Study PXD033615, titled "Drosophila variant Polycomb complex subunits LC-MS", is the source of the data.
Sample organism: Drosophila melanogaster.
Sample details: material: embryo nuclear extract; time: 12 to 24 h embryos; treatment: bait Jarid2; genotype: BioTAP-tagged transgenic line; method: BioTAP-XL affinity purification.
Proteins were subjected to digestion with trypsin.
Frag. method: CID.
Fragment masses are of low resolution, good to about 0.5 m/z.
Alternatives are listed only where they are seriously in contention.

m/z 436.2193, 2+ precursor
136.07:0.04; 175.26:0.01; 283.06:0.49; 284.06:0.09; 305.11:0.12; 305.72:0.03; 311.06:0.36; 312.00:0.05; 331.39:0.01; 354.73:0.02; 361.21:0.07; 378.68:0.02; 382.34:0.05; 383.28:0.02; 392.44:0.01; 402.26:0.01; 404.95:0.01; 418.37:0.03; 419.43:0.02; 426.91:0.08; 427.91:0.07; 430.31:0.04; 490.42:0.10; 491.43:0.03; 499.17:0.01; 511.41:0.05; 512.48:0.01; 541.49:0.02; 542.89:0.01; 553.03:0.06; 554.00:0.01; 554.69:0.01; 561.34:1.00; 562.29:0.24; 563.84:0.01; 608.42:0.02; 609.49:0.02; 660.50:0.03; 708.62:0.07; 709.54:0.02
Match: YFAESVR, 98%
Modified residues: none
Molecular formula: C40H58N10O12
Calculated monoisotopic mass: 870.4236 Da
Bond coverage: 4 of 6
Order taken from the database: S5-R7
Peak labels: 561.34 y5 | 283.06 a2 | 311.06 b2 | 562.29 y5 isotope | 490.42 y4 | 361.21 y3 | 708.62 y6 | 382.34 b3 | 511.41 b4 | 491.43 y4 isotope | 709.54 y6 isotope | 383.28 b3 isotope | 512.48 b4 isotope